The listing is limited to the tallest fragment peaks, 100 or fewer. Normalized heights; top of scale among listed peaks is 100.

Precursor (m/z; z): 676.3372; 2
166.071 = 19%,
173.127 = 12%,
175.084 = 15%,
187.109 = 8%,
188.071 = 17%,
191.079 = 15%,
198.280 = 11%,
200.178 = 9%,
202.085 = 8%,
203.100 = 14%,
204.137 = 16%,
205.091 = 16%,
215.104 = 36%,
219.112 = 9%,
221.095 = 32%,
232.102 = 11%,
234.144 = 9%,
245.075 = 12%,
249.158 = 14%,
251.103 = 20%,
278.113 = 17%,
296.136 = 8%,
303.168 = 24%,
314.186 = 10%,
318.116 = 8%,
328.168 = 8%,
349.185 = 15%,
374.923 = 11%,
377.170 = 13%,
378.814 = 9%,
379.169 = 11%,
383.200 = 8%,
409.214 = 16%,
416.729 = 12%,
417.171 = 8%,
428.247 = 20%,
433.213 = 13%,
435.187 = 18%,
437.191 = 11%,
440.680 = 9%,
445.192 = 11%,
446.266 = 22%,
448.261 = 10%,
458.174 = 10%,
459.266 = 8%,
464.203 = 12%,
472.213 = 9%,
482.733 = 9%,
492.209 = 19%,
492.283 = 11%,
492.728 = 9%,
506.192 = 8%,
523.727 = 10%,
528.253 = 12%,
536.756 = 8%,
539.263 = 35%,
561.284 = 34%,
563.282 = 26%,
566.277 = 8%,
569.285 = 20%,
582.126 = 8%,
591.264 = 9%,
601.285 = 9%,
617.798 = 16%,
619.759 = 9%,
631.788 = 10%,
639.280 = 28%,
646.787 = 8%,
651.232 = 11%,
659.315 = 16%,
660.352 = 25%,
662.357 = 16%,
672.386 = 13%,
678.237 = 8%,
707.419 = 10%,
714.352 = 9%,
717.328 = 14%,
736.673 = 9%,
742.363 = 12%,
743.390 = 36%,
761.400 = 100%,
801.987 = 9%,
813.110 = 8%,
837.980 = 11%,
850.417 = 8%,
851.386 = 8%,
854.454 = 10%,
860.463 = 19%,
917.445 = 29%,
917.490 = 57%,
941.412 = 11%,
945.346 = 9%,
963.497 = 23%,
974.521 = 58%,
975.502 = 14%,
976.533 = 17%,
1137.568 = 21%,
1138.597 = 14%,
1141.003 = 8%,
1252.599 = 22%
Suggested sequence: VDYGGVTVDELGK (0.99)
Modified residues: none | Elemental formula: C59H94N14O22 | Precursor mass error: -5.1 ppm | Intensity explained: 37% | Backbone bonds with an ion: 10 of 12 | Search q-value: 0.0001 | Species: Rattus norvegicus | Observed mass: 1350.660 Da
Marked peaks:
a2+ 187.109
y2+ 204.137
b2+ 215.104
int YGG 278.113
b4-H2O+ 417.171
y4-H2O+ 428.247
b4+ 435.187
int TVDE 445.192
y4+ 446.266
b5+ 492.209
y5+ 561.284
y11++ 569.285
y12-H2O++ 617.798
y6+ 660.352
y7-H2O+ 743.390
y7+ 761.400
y8+ 860.463
y9+ 917.490
y10+ 974.521
y11+ 1137.568
y12+ 1252.599

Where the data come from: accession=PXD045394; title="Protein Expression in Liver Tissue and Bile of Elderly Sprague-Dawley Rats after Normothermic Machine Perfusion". Species of origin: Rattus norvegicus. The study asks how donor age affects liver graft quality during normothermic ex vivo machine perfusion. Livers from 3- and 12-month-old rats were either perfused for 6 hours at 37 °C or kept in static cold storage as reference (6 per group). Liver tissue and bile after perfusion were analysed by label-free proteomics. Sample conditions: strain: Sprague-Dawley; material: liver tissue. Protein digestion was performed with trypsin. The peptides were measured on impact II.